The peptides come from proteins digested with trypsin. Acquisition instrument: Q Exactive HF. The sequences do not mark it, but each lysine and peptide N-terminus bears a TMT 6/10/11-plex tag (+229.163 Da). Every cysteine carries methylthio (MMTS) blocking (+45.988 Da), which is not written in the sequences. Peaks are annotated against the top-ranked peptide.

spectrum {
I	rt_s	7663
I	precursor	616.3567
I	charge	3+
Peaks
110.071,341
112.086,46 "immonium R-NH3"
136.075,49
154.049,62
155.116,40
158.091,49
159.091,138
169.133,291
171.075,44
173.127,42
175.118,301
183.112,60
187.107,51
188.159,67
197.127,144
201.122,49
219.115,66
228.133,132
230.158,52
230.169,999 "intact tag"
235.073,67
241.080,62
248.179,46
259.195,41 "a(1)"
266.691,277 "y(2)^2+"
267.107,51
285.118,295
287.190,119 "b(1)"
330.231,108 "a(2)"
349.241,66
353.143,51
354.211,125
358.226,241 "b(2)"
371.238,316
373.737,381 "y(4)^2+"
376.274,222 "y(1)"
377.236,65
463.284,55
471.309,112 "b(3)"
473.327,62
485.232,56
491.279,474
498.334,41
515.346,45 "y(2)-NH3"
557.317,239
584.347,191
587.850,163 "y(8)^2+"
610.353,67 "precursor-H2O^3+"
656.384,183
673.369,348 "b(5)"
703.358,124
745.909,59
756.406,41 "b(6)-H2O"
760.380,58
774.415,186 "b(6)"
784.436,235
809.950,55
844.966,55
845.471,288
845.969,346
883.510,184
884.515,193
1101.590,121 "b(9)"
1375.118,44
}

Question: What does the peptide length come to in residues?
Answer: Residues: 13.

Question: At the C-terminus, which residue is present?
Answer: The residue is lysine (K).

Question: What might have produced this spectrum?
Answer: GAISDTIVDVDRK (very high, 99%)

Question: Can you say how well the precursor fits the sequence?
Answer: We calculate m/z 616.3595, so the error is -4.5 ppm.

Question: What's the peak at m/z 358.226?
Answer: For m/z 358.226, the assignment is b(2): the first 2 residues (GA), charge 1+.

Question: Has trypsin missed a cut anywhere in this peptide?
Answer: n = 1; after R12.

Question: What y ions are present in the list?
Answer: y1, y2, y4 and y8.